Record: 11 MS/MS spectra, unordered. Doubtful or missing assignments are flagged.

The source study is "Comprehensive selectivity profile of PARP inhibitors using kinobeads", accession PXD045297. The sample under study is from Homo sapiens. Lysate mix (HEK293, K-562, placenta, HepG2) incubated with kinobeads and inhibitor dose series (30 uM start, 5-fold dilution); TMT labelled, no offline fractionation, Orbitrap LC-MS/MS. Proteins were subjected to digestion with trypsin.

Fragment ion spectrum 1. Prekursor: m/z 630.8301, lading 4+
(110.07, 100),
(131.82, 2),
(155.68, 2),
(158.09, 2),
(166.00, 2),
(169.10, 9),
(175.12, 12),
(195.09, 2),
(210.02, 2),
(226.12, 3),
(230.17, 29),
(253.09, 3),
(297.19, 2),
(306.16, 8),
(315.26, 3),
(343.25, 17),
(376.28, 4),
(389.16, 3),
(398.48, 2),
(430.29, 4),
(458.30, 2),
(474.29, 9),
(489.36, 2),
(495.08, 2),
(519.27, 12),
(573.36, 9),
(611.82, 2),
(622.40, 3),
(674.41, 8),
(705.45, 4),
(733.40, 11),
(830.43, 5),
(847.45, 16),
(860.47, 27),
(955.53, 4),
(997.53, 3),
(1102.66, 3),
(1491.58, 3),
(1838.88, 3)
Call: [TMT6plex]-LMVTADHGPAVSGAHNTIIC[Carbamidomethyl]AR, probability 99%
PTMs: a TMT 6/10/11-plex tag on the N-terminus and carbamidomethylation on C20; Elemental formula: C104[13C]4H179N32[15N]O32S2; Matched intensity: 83%; Order not fixed by the main ion series: A5-D6, G8-A10, V11-H15, T17-I18, I19-A21
Peak annotations: immonium H at 110.07, y1-NH3 at 158.09, int. PA at 169.10, y1 at 175.12, int. HG at 195.09, int. GPA at 226.12, cleaved tag at 230.17, int. DH at 253.09, a1 at 315.26, b1 at 343.25, y3-NH3 at 389.16, b2 at 474.29, y4 at 519.27, b3 at 573.36, b10 2+ at 611.82, b4 at 674.41, y6 at 733.40, y7 at 847.45, b6 at 860.47, b7 at 997.53

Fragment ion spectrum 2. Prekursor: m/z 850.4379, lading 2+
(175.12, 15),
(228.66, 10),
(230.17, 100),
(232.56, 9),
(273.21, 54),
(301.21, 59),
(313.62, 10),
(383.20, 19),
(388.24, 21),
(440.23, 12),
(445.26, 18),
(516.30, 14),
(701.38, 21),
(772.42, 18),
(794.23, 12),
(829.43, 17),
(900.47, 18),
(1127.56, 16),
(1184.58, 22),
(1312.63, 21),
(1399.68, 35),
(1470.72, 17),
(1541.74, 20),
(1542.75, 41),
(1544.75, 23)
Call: [TMT6plex]-ASGAGGAAGAGTGGAGPAGR, probability 99%
PTMs: a TMT 6/10/11-plex tag on the N-terminus; Elemental formula: C65[13C]4H115N24[15N]O25; Matched intensity: 77%; Order not fixed by the main ion series: G6-A7, G11-G19
Peak annotations: y1 at 175.12, cleaved tag at 230.17, a1 at 273.21, b1 at 301.21, y4-NH3 at 383.20, b2 at 388.24, y5-NH3 at 440.23, b3 at 445.26, b4 at 516.30, b7 at 701.38, b8 at 772.42, b9 at 829.43, b10 at 900.47, y15 at 1127.56, y16 at 1184.58, y18 at 1312.63, y19 at 1399.68

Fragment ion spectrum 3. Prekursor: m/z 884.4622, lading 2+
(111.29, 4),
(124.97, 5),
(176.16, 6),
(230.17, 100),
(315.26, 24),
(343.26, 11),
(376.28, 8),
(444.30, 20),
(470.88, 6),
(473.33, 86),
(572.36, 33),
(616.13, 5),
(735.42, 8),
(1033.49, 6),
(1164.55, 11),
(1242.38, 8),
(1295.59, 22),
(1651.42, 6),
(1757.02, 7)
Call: [TMT6plex]-LTQYMD[Dehydrated]GSGMPK[TMT6plex], probability 60%; else [TMT6plex]-LTQYMDGS[Dehydrated]GMPK[TMT6plex], probability 25%; else none of these, probability 15%
These differ only in where the modification sits.
Peak annotations, taking the likeliest candidate: cleaved tag at 230.17, a1 at 315.26, b1 at 343.26, y1 at 376.28, b2 at 444.30, y2 at 473.33, b3 at 572.36, b4 at 735.42, y8 at 1033.49, b9 at 1164.55, b10 at 1295.59

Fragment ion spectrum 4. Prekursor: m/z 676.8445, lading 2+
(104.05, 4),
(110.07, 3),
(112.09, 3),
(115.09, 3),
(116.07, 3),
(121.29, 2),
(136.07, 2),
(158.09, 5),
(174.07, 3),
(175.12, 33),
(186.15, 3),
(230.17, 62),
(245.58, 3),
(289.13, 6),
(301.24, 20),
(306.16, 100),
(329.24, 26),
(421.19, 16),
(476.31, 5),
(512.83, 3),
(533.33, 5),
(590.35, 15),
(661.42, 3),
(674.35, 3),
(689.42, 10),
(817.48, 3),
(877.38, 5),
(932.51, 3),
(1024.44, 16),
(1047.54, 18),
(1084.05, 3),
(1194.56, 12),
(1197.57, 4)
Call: [TMT6plex]-VFGGVQDDMR, probability 99%
PTMs: a TMT 6/10/11-plex tag on the N-terminus; Elemental formula: C55[13C]4H94N15[15N]O18S; Matched intensity: 89%; Order not fixed by the main ion series: none
Peak annotations: immonium M at 104.05, immonium R-NH3 at 112.09, y1-NH3 at 158.09, y1 at 175.12, cleaved tag at 230.17, y2-NH3 at 289.13, a1 at 301.24, y2 at 306.16, b1 at 329.24, y3 at 421.19, b2 at 476.31, b3 at 533.33, b4 at 590.35, a5 at 661.42, b5 at 689.42, b6 at 817.48, y8 at 877.38, b7 at 932.51, y9 at 1024.44, b8 at 1047.54

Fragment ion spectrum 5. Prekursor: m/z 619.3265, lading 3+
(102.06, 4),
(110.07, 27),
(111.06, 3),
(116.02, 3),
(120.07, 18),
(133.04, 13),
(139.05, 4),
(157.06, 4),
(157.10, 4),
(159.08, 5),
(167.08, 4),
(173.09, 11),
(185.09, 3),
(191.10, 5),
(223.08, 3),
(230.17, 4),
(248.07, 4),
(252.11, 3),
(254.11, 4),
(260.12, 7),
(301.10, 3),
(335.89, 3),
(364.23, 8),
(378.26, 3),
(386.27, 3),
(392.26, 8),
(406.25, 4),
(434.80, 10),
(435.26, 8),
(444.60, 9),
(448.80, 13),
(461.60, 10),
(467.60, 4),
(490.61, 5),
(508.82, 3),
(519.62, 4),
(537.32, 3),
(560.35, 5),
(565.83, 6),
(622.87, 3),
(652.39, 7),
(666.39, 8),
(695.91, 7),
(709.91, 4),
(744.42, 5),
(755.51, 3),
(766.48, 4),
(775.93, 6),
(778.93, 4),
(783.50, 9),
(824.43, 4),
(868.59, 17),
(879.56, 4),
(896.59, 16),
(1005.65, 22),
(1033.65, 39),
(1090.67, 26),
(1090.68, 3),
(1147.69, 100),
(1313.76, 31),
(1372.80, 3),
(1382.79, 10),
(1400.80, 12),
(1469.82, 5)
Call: [TMT6plex]-RVLGQLHGGPSSC[Carbamidomethyl]SAT, probability 99%
PTMs: a TMT 6/10/11-plex tag on the N-terminus and carbamidomethylation on C13; Elemental formula: C74[13C]4H131N24[15N]O25S; Matched intensity: 75%; Order not fixed by the main ion series: V2-Q5, C13-S14
Peak annotations: y1-H2O at 102.06, immonium H at 110.07, y1 at 120.07, immonium C(cam) at 133.04, int. PS-CO at 157.10, int. SA at 159.08, int. PS-H2O at 167.08, y2-H2O at 173.09, int. PS at 185.09, y2 at 191.10, cleaved tag at 230.17, int. SC[Carbamidomethyl] at 248.07, int. HGG at 252.11, y3-H2O at 260.12, b1 at 386.27, b5 2+ at 392.26, b6 2+ at 448.80, b7-NH3 2+ at 508.82, b8-NH3 2+ at 537.32, b9-NH3 2+ at 565.83, b10 2+ at 622.87, b11 2+ at 666.39, b12 2+ at 709.91, a5 at 755.51, b5-NH3 at 766.48, b5 at 783.50, b14-H2O 2+ at 824.43, a6 at 868.59, b6-NH3 at 879.56, b6 at 896.59, a7 at 1005.65, b7 at 1033.65, b8 at 1090.67, b9 at 1147.69, b11-H2O at 1313.76, b12-H2O at 1400.80

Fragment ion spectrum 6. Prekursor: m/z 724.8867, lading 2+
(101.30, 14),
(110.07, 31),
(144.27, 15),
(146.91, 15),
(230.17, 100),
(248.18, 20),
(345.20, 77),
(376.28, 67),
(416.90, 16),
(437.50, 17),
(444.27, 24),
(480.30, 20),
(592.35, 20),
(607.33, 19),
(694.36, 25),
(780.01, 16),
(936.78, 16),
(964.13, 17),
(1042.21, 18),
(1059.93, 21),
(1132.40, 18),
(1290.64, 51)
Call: [TMT6plex]-DVYSYSEK[TMT6plex], probability 99%
PTMs: a TMT 6/10/11-plex tag on the N-terminus and a TMT 6/10/11-plex tag on K8; Elemental formula: C60[13C]8H103N11[15N]2O21; Matched intensity: 52%; Order not fixed by the main ion series: S6-E7
Peak annotations: cleaved tag at 230.17, b1 at 345.20, y1 at 376.28, b2 at 444.27, y3 at 592.35, b3 at 607.33, b4 at 694.36

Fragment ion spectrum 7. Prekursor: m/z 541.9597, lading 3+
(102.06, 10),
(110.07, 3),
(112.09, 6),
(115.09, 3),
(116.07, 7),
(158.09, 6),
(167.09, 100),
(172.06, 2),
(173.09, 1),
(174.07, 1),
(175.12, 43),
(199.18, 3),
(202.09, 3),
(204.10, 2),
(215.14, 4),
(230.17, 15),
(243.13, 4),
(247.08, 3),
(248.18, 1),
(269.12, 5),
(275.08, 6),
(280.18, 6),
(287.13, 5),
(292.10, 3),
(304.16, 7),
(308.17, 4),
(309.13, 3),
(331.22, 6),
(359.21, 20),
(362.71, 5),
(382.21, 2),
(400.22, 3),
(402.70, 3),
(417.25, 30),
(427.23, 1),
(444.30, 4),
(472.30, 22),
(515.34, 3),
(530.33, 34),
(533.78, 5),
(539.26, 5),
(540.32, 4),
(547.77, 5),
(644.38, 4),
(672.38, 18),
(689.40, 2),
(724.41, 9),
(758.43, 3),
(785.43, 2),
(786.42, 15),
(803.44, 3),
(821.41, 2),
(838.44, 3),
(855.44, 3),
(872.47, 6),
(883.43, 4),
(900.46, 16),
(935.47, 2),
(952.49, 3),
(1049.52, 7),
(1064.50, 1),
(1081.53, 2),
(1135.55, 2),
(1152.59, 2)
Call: [TMT6plex]-ELAENNH[Carbamidomethyl]ILER, probability 90%
PTMs: a TMT 6/10/11-plex tag on the N-terminus and carbamidomethylation on H7; Elemental formula: C66[13C]4H115N20[15N]O23; Matched intensity: 66%; Order not fixed by the main ion series: none
Peak annotations: immonium E at 102.06, immonium H at 110.07, immonium R-NH3 at 112.09, y1-NH3 at 158.09, y1 at 175.12, int. LE-CO at 215.14, cleaved tag at 230.17, int. LE at 243.13, int. H[Carbamidomethyl]I-CO at 280.18, y2-NH3 at 287.13, y2 at 304.16, int. H[Carbamidomethyl]I at 308.17, int. NH[Carbamidomethyl] at 309.13, a1 at 331.22, b1 at 359.21, y5 2+ at 362.71, y3-NH3 at 400.22, y3 at 417.25, a2 at 444.30, b2 at 472.30, a3 at 515.34, y4 at 530.33, b7-NH3 2+ at 539.26, b7 2+ at 547.77, a4 at 644.38, b4 at 672.38, y5 at 724.41, a5 at 758.43, b5 at 786.42, y6 at 838.44, a6 at 872.47, b6-NH3 at 883.43, b6 at 900.46, y7-NH3 at 935.47, y7 at 952.49, y8-NH3 at 1064.50, y8 at 1081.53, y9-NH3 at 1135.55

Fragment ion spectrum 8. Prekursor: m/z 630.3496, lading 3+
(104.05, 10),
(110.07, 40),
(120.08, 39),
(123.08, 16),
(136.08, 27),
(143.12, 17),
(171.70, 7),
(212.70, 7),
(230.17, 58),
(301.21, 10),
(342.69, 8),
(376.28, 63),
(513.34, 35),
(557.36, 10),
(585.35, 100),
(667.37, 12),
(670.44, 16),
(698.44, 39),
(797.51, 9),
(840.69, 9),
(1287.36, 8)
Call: [TMT6plex]-ALGNLVEGMDFHK[TMT6plex], probability 99%
PTMs: a TMT 6/10/11-plex tag on the N-terminus and a TMT 6/10/11-plex tag on K13; Elemental formula: C79[13C]8H139N19[15N]2O23S; Matched intensity: 80%; Order not fixed by the main ion series: L2-N4, E7-F11
Peak annotations: immonium M at 104.05, immonium H at 110.07, immonium F at 120.08, cleaved tag at 230.17, b1 at 301.21, y1 at 376.28, y2 at 513.34, a4 at 557.36, b4 at 585.35, a5 at 670.44, b5 at 698.44, b6 at 797.51

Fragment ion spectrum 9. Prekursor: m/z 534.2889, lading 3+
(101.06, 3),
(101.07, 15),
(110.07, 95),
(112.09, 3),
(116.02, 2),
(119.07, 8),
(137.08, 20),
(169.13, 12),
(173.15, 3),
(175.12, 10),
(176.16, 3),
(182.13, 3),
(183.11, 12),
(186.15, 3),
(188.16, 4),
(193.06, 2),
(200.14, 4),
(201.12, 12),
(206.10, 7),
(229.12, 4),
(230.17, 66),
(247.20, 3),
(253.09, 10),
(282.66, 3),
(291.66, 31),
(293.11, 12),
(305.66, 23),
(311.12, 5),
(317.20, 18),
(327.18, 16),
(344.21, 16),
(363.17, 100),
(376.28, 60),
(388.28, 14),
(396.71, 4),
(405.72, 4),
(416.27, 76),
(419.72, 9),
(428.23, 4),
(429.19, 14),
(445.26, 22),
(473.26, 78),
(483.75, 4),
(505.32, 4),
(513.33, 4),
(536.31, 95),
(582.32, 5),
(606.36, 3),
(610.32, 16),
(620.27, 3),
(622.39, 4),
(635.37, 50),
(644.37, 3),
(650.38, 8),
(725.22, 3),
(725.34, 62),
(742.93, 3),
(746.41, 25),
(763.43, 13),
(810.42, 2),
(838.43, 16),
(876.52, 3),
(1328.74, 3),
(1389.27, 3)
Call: [TMT6plex]-NEHDLQVC[Carbamidomethyl]K[TMT6plex], probability 99%
PTMs: a TMT 6/10/11-plex tag on the N-terminus, carbamidomethylation on C8 and a TMT 6/10/11-plex tag on K9; Elemental formula: C62[13C]8H115N17[15N]2O21S; Matched intensity: 70%; Order not fixed by the main ion series: none
Peak annotations: immonium Q at 101.07, immonium H at 110.07, int. DL-CO at 201.12, int. DL at 229.12, cleaved tag at 230.17, int. HD at 253.09, b3 2+ at 305.66, b1 at 344.21, b4 2+ at 363.17, y1 at 376.28, b5 2+ at 419.72, a2 at 445.26, b2 at 473.26, b6 2+ at 483.75, y2 at 536.31, a3 at 582.32, b3 at 610.32, y3 at 635.37, b4 at 725.34, y4-NH3 at 746.41, y4 at 763.43, b5 at 838.43, y5 at 876.52

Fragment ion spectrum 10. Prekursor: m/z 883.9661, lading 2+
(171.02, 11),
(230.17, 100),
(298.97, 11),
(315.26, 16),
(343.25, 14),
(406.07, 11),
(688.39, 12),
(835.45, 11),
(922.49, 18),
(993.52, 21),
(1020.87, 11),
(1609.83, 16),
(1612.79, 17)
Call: [TMT6plex]-LSNGSFSAPSLTNSR, probability 90%
PTMs: a TMT 6/10/11-plex tag on the N-terminus; Elemental formula: C72[13C]4H124N21[15N]O26; Matched intensity: 72%; Order not fixed by the main ion series: S2-S5, P9-R15
Peak annotations: cleaved tag at 230.17, a1 at 315.26, b1 at 343.25, b5 at 688.39, b6 at 835.45, b7 at 922.49, b8 at 993.52

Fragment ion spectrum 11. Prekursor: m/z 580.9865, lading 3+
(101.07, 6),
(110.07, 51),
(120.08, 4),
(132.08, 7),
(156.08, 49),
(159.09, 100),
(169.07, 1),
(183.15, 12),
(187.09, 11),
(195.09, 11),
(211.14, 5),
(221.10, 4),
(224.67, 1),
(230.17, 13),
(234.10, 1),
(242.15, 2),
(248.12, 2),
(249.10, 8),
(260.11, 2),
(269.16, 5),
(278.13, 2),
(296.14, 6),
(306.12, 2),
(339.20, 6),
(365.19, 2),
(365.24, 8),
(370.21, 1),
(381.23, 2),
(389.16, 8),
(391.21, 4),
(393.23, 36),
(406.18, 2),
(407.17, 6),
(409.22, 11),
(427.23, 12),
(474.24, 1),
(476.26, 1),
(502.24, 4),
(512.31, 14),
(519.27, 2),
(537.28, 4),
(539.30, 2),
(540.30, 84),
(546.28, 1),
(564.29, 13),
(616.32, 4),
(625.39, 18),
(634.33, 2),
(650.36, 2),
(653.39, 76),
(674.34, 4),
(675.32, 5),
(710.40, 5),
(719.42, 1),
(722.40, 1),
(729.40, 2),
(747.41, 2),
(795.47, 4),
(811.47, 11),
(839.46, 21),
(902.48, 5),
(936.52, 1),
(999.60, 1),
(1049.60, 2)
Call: [TMT6plex]-YFLWPLQHGTLH, probability 99%
PTMs: a TMT 6/10/11-plex tag on the N-terminus; Elemental formula: C83[13C]4H122N19[15N]O18; Matched intensity: 86%; Order not fixed by the main ion series: none
Peak annotations: immonium Q at 101.07, immonium H at 110.07, immonium F at 120.08, y1 at 156.08, immonium W at 159.09, int. PL-CO at 183.15, int. HG at 195.09, int. PL at 211.14, cleaved tag at 230.17, int. LQ at 242.15, y2 at 269.16, int. HGT-H2O at 278.13, int. HGT at 296.14, int. PLQ at 339.20, a1 at 365.24, y3 at 370.21, b1 at 393.23, y4-H2O at 409.22, y4 at 427.23, int. PLQH at 476.26, a2 at 512.31, b2 at 540.30, y5-H2O at 546.28, y5 at 564.29, a3 at 625.39, int. PLQHGT at 634.33, b3 at 653.39, y6-H2O at 674.34, y6-NH3 at 675.32, a4 at 811.47, b4 at 839.46, y8 at 902.48, b5 at 936.52, b6 at 1049.60